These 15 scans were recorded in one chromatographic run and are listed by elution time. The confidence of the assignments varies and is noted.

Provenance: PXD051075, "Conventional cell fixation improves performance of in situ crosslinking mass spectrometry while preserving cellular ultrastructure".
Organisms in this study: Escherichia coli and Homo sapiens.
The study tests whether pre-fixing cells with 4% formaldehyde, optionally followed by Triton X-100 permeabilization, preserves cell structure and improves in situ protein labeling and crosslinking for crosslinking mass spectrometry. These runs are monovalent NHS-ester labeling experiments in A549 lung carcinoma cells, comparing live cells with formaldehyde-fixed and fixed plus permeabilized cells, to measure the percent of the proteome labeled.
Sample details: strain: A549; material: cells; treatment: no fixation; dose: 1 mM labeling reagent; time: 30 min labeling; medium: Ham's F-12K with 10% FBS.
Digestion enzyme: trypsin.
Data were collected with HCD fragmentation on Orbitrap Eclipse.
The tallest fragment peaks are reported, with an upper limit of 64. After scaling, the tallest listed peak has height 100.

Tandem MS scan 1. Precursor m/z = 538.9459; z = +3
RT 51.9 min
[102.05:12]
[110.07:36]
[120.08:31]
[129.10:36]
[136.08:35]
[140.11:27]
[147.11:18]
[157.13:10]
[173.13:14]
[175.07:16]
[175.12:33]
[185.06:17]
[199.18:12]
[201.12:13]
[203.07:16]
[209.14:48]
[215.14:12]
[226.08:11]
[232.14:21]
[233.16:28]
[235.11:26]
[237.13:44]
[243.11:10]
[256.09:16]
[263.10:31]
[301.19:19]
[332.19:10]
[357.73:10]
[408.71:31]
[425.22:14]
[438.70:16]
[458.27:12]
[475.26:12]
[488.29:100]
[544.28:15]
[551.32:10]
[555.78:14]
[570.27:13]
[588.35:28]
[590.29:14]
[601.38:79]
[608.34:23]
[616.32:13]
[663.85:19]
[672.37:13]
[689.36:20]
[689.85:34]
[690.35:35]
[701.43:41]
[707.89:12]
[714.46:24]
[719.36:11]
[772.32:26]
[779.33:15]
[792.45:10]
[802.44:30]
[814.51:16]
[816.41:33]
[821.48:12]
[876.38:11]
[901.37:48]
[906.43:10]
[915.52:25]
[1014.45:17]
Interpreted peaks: nothing assigned
Plausible peptides: none found

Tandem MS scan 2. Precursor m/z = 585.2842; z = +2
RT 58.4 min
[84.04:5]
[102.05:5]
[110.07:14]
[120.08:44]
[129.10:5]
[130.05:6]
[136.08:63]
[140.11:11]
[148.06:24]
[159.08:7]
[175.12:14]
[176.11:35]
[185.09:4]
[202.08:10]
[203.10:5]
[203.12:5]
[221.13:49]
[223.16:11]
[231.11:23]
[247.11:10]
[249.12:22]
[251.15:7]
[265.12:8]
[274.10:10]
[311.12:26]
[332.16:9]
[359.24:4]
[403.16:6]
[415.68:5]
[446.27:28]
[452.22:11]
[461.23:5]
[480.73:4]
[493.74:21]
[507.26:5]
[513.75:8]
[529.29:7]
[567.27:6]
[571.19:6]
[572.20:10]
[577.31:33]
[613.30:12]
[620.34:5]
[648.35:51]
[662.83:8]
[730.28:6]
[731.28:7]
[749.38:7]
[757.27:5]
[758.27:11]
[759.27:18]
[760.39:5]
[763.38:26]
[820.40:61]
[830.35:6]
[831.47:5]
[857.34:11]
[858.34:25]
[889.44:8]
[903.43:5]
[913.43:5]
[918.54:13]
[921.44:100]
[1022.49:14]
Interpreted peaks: 921.44 is y8, 820.40 is y7, 648.35 is y5, 221.13 is a2, 120.08 is imm F, 577.31 is y4, 446.27 is y3, 763.38 is y6, 231.11 is b2-H2O, 249.12 is b2, 1022.49 is y9, 175.12 is y1, 452.22 is y8-H2O++, 274.10 is internal-TGD, 332.16 is b3-H2O, 159.08 is internal-TG, 461.23 is y8++, 903.43 is y8-H2O, 203.10 is internal-TT, 359.24 is y2, 185.09 is internal-TT-H2O
Plausible peptides:
#1 FTTGDAMSK(prop)R, probability 0.90
Mass error: -0.7 ppm; Bonds covered: 9 of 9

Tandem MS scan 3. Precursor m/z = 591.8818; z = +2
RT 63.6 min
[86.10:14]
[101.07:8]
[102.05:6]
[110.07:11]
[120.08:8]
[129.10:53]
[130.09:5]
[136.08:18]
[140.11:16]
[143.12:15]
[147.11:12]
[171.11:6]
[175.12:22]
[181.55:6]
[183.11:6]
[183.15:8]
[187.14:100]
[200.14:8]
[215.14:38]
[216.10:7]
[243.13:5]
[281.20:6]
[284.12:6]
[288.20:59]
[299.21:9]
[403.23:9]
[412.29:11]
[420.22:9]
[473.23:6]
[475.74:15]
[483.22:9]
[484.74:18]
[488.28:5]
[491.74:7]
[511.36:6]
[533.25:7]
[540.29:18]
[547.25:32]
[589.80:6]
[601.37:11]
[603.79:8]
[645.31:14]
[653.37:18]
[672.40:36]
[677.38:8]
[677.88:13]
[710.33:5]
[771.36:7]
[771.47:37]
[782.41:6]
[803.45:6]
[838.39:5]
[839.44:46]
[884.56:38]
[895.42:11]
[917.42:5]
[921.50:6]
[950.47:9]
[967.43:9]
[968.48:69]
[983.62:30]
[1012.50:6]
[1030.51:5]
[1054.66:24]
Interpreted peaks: 884.56 is y7, 771.47 is y6, 672.40 is y5, 983.62 is y8, 1054.66 is y9, 175.12 is y1, 86.10 is imm L/I, 412.29 is b4, 601.37 is y4, 299.21 is b3, 200.14 is b2, 511.36 is b5, 102.05 is imm E, 281.20 is b3-H2O, 183.11 is b2-NH3, 488.28 is y3
Plausible peptides:
#1 KAVLVALK(prop)ER, probability 0.90
Mass error: -0.5 ppm; Bonds covered: 8 of 9

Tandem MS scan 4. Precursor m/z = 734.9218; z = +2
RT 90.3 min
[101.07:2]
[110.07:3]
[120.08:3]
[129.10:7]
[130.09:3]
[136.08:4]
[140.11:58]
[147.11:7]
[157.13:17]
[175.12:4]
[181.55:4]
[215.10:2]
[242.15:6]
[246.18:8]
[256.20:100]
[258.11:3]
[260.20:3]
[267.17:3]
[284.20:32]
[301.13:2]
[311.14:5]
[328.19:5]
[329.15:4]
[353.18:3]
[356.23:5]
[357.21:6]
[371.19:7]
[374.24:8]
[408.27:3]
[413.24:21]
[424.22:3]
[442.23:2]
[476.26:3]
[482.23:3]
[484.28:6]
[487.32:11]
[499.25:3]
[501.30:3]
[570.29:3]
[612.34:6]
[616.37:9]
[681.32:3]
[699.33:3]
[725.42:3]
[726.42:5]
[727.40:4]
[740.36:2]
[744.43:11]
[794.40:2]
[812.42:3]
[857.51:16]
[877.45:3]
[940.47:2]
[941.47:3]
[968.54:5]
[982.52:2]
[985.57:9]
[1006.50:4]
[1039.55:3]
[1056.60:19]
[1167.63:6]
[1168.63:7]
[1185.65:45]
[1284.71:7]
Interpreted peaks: 256.20 is a2, 1185.65 is y10, 284.20 is b2, 413.24 is b3, 1056.60 is y9, 157.13 is a1, 857.51 is y7, 487.32 is y4, 744.43 is y6, 616.37 is y5, 985.57 is y8, 374.24 is y3, 246.18 is y2, 147.11 is y1, 129.10 is y1-H2O, 371.19 is internal-LQE, 1284.71 is y11, 1168.63 is y10-H2O isotope, 484.28 is b4, 612.34 is b5, 242.15 is internal-QL, 357.21 is y3-NH3, 1167.63 is y10-H2O, 311.14 is internal-EAQ-H2O, 968.54 is y8-NH3, 726.42 is precursor-NH3++, 356.23 is y3-H2O, 329.15 is internal-EAQ, 727.40 is y6-NH3, 267.17 is b2-NH3, 258.11 is internal-QE, 353.18 is internal-LQE-H2O, 499.25 is internal-QLQE, 130.09 is y1-NH3, 725.42 is b6, 442.23 is internal-EAQL, 101.07 is imm Q, 982.52 is b8
Plausible peptides:
#1 K(prop)VEAQLQELQVK, probability 0.90
Mass error: -0.4 ppm; Bonds covered: 11 of 11

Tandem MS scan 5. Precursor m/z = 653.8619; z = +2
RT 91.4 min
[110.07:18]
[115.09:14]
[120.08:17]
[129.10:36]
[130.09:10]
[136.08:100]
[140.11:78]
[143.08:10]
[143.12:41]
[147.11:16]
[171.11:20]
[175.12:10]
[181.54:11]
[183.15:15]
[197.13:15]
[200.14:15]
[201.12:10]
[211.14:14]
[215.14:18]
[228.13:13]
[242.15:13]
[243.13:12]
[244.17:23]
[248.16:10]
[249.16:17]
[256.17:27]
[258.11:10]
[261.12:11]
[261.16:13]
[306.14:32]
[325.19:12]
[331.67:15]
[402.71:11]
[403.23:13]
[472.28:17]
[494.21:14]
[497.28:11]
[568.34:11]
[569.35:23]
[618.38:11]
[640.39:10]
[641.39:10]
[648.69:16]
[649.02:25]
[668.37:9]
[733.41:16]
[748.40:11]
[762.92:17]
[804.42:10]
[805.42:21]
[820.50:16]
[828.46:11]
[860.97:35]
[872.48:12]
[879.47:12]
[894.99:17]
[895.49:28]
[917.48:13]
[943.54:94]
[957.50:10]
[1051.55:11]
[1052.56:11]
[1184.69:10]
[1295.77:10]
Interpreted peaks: 136.08 is imm Y, 129.10 is y1-H2O, 256.17 is b2, 805.42 is y8, 120.08 is imm F, 147.11 is y1, 403.23 is b3, 748.40 is y7, 1052.56 is y10 isotope, 1051.55 is y10, 130.09 is y1-NH3
Plausible peptides:
#1 AK(prop)FVGPGGYNLK, probability 0.40
#2 none of these, probability 0.60

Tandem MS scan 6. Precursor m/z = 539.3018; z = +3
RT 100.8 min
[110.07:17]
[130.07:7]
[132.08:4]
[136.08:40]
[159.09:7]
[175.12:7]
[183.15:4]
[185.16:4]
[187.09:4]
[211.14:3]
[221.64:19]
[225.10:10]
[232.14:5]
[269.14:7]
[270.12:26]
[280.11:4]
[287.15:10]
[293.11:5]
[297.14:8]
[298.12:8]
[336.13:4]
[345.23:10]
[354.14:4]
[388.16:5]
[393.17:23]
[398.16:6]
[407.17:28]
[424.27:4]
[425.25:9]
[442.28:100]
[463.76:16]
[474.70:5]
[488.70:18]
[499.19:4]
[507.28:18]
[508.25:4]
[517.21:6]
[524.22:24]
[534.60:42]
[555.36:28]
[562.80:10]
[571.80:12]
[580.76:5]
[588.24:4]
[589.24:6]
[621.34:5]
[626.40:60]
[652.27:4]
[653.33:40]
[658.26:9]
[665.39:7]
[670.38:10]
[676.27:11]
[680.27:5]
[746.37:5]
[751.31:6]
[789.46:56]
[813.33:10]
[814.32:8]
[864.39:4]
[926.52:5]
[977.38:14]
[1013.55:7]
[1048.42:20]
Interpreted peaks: nothing assigned
Plausible peptides: no reliable match

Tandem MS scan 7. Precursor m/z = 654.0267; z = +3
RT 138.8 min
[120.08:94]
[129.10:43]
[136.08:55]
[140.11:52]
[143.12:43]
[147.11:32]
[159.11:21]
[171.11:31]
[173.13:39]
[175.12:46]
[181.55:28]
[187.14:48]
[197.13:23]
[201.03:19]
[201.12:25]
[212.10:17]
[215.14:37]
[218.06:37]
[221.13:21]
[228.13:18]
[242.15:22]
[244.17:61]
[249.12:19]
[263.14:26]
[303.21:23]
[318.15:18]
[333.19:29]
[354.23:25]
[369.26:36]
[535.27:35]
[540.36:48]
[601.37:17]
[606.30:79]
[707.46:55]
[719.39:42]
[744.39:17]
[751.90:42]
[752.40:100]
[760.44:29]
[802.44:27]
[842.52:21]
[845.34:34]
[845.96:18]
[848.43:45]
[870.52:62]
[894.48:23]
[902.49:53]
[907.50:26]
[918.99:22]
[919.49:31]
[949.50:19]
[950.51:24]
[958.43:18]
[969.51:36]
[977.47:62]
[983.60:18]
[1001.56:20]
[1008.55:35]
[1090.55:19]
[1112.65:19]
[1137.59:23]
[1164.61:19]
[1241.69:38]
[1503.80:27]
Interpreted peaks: 120.08 is b2-NH3++, 606.30 is y5, 977.47 is y8, 870.52 is b7, 707.46 is b6, 136.08 is imm Y, 902.49 is y15++, 175.12 is y1, 848.43 is y7, 719.39 is y6, 1241.69 is b10, 369.26 is b3, 535.27 is y4, 354.23 is b6++, 842.52 is a7, 1112.65 is b9, 1090.55 is y9, 983.60 is b8, 744.39 is internal-PGK(prop)YLE
Plausible peptides:
#1 RVLPGK(prop)YLEEIATQMR, probability 0.90
Mass error: -1.5 ppm; Bonds covered: 10 of 15

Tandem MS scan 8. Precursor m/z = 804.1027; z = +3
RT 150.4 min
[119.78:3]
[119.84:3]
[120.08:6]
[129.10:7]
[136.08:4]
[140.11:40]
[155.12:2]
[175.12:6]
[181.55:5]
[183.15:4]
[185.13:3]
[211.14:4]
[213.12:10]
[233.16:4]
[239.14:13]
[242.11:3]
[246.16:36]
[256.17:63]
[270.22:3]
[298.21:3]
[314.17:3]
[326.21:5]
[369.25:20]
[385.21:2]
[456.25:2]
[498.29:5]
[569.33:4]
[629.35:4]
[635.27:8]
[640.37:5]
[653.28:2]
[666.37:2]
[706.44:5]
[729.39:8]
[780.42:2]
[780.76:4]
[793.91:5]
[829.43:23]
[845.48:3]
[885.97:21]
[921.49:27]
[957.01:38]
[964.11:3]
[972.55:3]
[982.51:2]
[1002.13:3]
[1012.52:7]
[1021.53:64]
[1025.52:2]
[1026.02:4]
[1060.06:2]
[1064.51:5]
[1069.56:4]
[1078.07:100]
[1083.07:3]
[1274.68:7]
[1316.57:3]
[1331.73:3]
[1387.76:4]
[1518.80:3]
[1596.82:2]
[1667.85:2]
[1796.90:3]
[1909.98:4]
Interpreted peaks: 1021.53 is y18++, 957.01 is y17++, 246.16 is y2, 921.49 is y16++, 369.25 is b3, 1012.52 is y18-H2O++, 175.12 is y1, 120.08 is imm F, 498.29 is b4, 136.08 is imm Y, 780.76 is y20+++ isotope, 569.33 is b5, 185.13 is b2, 1083.07 is b19++, 385.21 is internal-K(prop)EA, 780.42 is y20+++
Plausible peptides:
#1 ALK(prop)EANGYVLFGKPM(ox)VVQFAR, probability 0.40
#2 none of these, probability 0.60

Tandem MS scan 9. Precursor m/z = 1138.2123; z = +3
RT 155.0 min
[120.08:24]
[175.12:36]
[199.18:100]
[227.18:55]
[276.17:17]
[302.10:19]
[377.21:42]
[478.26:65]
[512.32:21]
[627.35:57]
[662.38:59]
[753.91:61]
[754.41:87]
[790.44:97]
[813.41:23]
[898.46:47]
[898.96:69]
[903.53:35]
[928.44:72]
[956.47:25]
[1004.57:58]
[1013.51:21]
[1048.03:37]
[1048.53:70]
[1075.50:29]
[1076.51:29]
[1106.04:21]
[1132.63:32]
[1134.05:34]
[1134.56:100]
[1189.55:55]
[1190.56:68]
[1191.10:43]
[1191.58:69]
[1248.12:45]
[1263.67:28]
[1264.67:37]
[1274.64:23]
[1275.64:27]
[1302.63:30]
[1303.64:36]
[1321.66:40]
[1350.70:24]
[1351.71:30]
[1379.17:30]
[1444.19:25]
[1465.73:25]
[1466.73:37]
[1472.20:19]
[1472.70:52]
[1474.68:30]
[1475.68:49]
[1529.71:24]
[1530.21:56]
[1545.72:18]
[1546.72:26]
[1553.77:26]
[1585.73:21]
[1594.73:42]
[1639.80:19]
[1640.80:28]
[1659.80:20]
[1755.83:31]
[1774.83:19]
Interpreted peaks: 928.44 is b8, 1190.56 is b10 isotope, 478.26 is y4, 627.35 is b5, 1189.55 is b10, 1475.68 is b13 isotope, 377.21 is y3, 1466.73 is y12 isotope, 1264.67 is y10, 1303.64 is b11 isotope, 175.12 is y1, 1755.83 is b16-H2O, 1302.63 is b11, 1351.71 is y11, 1474.68 is b13, 1076.51 is b9 isotope, 1075.50 is b9, 1640.80 is b15-H2O, 1275.64 is a11 isotope, 1546.72 is b14 isotope, 1465.73 is y12, 120.08 is imm F, 1274.64 is a11, 813.41 is b7, 512.32 is b4, 1639.80 is y14, 302.10 is internal-EDG, 1545.72 is b14, 276.17 is y2
Plausible peptides:
#1 RLLEDGEDFNLGDALDSSNSMQTIQK(cam)TTTR, probability 0.70
#2 none of these, probability 0.30

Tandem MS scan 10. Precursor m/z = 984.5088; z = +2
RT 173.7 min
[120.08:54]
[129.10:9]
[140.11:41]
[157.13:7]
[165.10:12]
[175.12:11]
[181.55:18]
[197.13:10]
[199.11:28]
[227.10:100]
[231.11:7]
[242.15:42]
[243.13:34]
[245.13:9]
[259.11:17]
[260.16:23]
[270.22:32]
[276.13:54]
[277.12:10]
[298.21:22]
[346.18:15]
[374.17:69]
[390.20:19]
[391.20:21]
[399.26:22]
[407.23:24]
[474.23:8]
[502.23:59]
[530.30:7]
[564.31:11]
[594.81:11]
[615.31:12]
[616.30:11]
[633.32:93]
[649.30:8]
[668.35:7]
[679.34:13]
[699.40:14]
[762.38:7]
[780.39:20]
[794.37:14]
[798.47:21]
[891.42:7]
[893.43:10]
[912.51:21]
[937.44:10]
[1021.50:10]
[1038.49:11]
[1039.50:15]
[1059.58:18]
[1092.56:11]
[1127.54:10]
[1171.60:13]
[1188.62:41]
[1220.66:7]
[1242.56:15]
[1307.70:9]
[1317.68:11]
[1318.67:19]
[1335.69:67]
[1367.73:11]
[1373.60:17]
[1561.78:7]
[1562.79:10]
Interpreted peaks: 227.10 is internal-PE, 633.32 is y5, 374.17 is internal-EFP, 1335.69 is b11, 502.23 is internal-PEFQ, 276.13 is internal-FQ, 120.08 is imm F, 242.15 is y2-H2O, 1188.62 is b10, 243.13 is y2-NH3, 270.22 is a2, 199.11 is internal-PE-CO, 407.23 is y3, 260.16 is y2, 399.26 is b3, 298.21 is b2, 798.47 is b7, 912.51 is b8, 780.39 is y6, 1318.67 is b11-NH3, 390.20 is y3-NH3, 1059.58 is b9, 259.11 is internal-FE-H2O, 1039.50 is y8-H2O isotope, 699.40 is b6, 1171.60 is b10-NH3, 615.31 is y5-H2O, 1038.49 is y8-H2O, 594.81 is b10++, 1317.68 is b11-H2O, 616.30 is y5-NH3, 277.12 is internal-FE, 1562.79 is b13 isotope, 1307.70 is a11, 245.13 is internal-FP, 1561.78 is b13, 157.13 is a1, 762.38 is y6-H2O, 891.42 is y7-H2O, 530.30 is b9++, 668.35 is b11++
Plausible peptides:
#1 K(prop)LTGKDVNFEFPEFQL, probability 0.75
#2 KLTGK(prop)DVNFEFPEFQL, probability 0.05
#3 none of these, probability 0.20

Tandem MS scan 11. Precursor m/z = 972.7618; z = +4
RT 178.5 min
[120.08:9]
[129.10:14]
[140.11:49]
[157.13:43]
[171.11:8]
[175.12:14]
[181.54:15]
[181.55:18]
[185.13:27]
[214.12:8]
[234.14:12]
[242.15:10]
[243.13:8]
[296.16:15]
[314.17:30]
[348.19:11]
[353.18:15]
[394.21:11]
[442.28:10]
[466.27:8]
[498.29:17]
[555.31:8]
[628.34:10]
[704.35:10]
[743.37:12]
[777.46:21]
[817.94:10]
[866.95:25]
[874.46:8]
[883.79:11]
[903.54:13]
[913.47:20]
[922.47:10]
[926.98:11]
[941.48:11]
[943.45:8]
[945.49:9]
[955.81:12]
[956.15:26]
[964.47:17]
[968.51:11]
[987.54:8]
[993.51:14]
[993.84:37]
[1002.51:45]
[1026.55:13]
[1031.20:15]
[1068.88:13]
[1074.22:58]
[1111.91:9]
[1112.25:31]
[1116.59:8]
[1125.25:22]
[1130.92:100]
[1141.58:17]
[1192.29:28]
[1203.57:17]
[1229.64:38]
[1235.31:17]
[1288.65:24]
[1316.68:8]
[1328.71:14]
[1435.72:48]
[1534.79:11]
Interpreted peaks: 1130.92 is y31+++, 1074.22 is y29+++, 157.13 is a2, 993.84 is y27+++ isotope, 1112.25 is y30+++ isotope, 314.17 is b3, 1192.29 is y32+++, 185.13 is b2, 956.15 is y26+++ isotope, 498.29 is b4, 1235.31 is y33+++, 296.16 is b3-H2O, 1031.20 is y28+++, 993.51 is y27+++, 129.10 is y1-H2O, 1026.55 is b18++, 955.81 is y26+++, 234.14 is y2, 968.51 is precursor-NH3++++, 883.79 is y24+++, 348.19 is y3, 242.15 is internal-K(prop)G, 817.94 is y15++, 1111.91 is y30+++, 555.31 is b5, 243.13 is internal-LE, 171.11 is internal-GI
Plausible peptides:
#1 ALEK(prop)GIEILTDMSRPVELSDRETLLNSATTSLNSK, probability 0.40
#2 none of these, probability 0.60

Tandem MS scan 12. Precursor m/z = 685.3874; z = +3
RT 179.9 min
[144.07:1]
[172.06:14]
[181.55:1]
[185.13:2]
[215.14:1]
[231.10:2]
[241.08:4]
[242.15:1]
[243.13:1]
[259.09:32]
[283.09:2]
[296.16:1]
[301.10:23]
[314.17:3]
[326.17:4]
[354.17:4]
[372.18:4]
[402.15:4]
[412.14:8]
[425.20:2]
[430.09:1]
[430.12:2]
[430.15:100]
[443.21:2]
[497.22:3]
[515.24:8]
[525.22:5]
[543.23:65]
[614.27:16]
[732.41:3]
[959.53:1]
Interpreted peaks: 732.41 is y6, 185.13 is y1-H2O, 242.15 is b2, 959.53 is y8
Plausible peptides:
#1 LQPIALSC(cam)VLNIGAC(cam)KLK(prop), probability 0.30
#2 LQPIALSC(cam)VLNIGAC(cam)K(prop)LK, probability 0.10
#3 none of these, probability 0.60

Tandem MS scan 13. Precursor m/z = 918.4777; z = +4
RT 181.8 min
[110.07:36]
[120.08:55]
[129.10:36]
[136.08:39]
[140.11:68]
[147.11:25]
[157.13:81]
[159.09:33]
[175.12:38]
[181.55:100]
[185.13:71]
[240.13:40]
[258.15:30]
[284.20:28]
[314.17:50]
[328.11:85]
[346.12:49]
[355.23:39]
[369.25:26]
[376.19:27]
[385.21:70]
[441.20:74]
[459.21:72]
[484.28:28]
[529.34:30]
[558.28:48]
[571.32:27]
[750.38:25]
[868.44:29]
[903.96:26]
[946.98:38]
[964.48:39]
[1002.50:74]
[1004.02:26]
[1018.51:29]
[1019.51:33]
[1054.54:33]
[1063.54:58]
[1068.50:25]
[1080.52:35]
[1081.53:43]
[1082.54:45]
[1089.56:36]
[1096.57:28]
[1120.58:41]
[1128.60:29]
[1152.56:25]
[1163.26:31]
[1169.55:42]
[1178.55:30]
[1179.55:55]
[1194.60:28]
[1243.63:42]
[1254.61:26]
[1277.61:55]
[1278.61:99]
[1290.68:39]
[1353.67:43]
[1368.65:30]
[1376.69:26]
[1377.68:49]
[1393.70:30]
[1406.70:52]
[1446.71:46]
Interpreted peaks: 157.13 is a2, 185.13 is b2, 385.21 is b4, 120.08 is imm F, 314.17 is b3, 136.08 is imm Y, 355.23 is internal-AVK(prop), 175.12 is y1, 110.07 is imm H, 1393.70 is b25++, 529.34 is y5, 1128.60 is y10, 484.28 is b5, 369.25 is internal-K(prop)LA
Plausible peptides:
#1 ALEAVK(prop)LAIEAGFHHIDSAHVYNNEEQVGLAIR, probability 0.40
#2 none of these, probability 0.60

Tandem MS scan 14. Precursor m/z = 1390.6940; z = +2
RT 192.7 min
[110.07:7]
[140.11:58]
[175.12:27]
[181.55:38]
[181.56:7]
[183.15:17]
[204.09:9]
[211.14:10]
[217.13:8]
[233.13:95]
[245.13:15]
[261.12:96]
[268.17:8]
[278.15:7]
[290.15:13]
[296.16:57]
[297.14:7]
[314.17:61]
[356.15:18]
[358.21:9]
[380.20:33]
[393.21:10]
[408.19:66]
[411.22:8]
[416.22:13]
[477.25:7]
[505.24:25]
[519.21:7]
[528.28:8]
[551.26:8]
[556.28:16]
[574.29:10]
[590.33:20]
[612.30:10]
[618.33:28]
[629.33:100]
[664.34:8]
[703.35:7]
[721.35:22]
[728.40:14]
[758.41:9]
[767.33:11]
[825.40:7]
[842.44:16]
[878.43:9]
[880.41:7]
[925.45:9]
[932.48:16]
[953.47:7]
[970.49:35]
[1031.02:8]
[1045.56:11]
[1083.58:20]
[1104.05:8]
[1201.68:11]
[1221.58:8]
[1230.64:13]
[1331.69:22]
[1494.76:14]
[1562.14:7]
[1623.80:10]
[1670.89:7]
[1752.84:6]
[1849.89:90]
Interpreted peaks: 629.33 is y5, 261.12 is internal-PY, 233.13 is internal-PY-CO, 1849.89 is y15, 408.19 is internal-PYF, 314.17 is b2, 296.16 is b2-H2O, 970.49 is y8, 618.33 is internal-PYFPI, 175.12 is y1, 505.24 is internal-PYFP, 721.35 is b5, 1331.69 is y11, 1083.58 is y9, 356.15 is internal-PEE, 183.15 is internal-PI-CO, 842.44 is y7, 556.28 is b4-H2O, 245.13 is internal-FP, 728.40 is y6, 1494.76 is y12, 1230.64 is y10, 290.15 is y2, 767.33 is internal-PEEYTF, 393.21 is b3-H2O, 612.30 is y5-NH3, 574.29 is b4, 1623.80 is y13, 211.14 is internal-PI, 358.21 is internal-FPI, 925.45 is y15++, 411.22 is b3, 217.13 is internal-FP-CO, 1104.05 is y18++, 703.35 is b5-H2O, 953.47 is y8-NH3, 519.21 is internal-PEEY, 297.14 is b2-NH3, 825.40 is y7-NH3, 1752.84 is y14
Plausible peptides:
#1 EK(prop)PYFPIPEEYTFIQNVPLEDR, probability 0.90
Mass error: -0.4 ppm; Bonds covered: 17 of 21

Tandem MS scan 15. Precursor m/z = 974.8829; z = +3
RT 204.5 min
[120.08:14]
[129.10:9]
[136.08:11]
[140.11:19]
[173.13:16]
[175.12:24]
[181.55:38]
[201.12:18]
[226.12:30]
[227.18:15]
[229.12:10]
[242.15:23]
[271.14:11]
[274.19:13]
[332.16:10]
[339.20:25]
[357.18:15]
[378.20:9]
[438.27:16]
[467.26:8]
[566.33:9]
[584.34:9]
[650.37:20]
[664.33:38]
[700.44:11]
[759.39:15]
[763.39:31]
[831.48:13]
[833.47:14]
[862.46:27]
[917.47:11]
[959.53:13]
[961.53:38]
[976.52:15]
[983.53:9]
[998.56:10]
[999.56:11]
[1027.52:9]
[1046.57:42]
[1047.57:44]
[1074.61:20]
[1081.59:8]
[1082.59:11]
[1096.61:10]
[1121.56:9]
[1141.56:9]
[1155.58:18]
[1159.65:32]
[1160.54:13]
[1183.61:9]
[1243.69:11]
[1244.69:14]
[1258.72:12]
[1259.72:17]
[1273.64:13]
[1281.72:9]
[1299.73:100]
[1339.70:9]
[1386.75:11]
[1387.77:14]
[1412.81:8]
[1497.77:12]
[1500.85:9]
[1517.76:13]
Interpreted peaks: 1047.57 is y8 isotope, 1046.57 is y8, 1159.65 is y9, 175.12 is y1, 1259.72 is y10 isotope, 959.53 is y7, 831.48 is y6, 274.19 is y2, 1258.72 is y10, 700.44 is y5, 271.14 is b3, 566.33 is b6-H2O, 129.10 is a2, 584.34 is b6, 467.26 is b5-H2O
Plausible peptides:
#1 VGNLTVVGKEPESILQVLSQMEK(prop)IVR, probability 0.35
#2 none of these, probability 0.65